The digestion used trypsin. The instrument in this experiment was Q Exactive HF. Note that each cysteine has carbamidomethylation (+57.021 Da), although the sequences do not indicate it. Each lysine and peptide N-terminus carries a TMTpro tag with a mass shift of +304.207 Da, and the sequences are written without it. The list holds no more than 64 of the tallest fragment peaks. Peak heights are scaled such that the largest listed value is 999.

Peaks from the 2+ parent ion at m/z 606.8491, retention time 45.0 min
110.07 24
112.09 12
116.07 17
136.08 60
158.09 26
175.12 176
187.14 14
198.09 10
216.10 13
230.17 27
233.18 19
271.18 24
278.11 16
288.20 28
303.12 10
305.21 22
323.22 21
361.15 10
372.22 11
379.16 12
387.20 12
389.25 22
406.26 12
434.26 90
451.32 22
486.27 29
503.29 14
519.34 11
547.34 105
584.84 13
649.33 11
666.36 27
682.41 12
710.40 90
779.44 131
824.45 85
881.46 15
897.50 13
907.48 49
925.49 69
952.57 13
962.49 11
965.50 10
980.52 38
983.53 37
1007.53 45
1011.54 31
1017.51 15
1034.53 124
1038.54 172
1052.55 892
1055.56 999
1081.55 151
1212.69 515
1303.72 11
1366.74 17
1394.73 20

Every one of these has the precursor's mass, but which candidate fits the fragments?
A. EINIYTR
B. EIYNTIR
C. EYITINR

Candidate B: EIYNTIR. Matched b and y ions: 5 for A, 11 for B and 5 for C.

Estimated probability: 90%
Competing matches: ELYNTIR	10%
Peaks accounted for (best match): {"p": 1212.69, "y1": 175.12, "y6": 779.44, "b2": 547.34, "b3": 710.40, "b1": 434.26, "b4": 824.45, "b5": 925.49, "immonium Y": 136.08, "b5-H2O": 907.48, "y4-NH3": 486.27, "y2": 288.20, "y5": 666.36, "y1-NH3": 158.09, "y2-NH3": 271.18, "tag ion": 305.21, "y3": 389.25, "y4": 503.29, "a5": 897.50, "int(YNT)": 379.16, "a3": 682.41, "a1": 406.26, "immonium R-NH3": 112.09, "y5-NH3": 649.33, "a2": 519.34, "y3-NH3": 372.22, "int(YNT-H2O)": 361.15}